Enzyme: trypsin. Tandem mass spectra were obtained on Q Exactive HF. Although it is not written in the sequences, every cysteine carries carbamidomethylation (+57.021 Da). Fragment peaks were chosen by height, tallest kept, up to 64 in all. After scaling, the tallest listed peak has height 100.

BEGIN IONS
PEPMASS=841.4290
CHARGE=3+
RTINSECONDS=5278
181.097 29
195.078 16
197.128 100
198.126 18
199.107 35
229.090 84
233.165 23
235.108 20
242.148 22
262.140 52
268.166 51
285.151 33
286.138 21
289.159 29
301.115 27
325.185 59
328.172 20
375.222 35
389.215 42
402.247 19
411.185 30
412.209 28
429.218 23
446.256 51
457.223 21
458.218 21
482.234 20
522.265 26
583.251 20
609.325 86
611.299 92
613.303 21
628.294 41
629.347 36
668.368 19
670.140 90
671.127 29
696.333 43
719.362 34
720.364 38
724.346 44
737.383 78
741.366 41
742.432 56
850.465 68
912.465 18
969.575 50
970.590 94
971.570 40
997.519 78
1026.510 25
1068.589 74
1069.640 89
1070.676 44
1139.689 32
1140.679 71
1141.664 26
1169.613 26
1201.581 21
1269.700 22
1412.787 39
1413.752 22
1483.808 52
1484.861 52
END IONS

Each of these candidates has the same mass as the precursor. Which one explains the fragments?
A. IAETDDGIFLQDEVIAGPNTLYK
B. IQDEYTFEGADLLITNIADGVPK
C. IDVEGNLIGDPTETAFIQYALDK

C

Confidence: 99%
Annotation: 262.140 y2 | 286.138 int(VEG) | 301.115 int(EGN) | 375.222 y3 | 389.215 int(FIQ) | 446.256 y4 | 457.223 b4 | 609.325 y5 | 628.294 b6 | 719.362 y6-H2O | 720.364 y6-NH3 | 724.346 b7-NH3 | 737.383 y6 | 741.366 b7 | 850.465 y7 | 997.519 y8 | 1026.510 b10 | 1068.589 y9 | 1169.613 y10